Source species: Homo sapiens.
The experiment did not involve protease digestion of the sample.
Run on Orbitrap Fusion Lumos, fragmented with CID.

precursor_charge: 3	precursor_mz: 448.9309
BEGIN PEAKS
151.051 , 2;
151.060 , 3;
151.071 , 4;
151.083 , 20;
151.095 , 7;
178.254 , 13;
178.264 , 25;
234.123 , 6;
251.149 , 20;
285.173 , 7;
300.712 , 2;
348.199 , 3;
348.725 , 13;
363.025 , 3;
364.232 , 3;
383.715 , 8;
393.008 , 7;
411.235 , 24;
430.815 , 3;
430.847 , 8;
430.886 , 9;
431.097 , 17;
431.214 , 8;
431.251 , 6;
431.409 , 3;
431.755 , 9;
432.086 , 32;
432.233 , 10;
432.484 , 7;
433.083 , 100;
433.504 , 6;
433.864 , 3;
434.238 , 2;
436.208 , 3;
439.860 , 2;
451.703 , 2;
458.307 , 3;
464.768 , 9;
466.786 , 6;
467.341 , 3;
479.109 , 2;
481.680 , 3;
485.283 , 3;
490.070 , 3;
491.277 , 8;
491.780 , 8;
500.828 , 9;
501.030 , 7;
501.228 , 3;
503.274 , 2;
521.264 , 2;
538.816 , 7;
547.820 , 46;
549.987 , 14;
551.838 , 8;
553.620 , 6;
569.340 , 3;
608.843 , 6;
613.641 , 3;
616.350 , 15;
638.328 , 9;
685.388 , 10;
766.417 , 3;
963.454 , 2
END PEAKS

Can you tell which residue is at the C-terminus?
Lysine, i.e. K.

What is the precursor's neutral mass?
Subtract 1.00728 from the m/z and multiply the result by 3: 1343.771 Da.

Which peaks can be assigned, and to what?
y5: 638.328
y6: 766.417
y6 2+: 383.715
y8 2+: 491.277
y9 2+: 547.820
y10 2+: 616.350
y10 3+: 411.235
b2: 251.149
b3: 364.232
y4-H2O: 434.238
y9-H2O 2+: 538.816
y8 2+ iso1: 491.780

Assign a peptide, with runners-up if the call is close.
  IHISKKWGFTK - 99%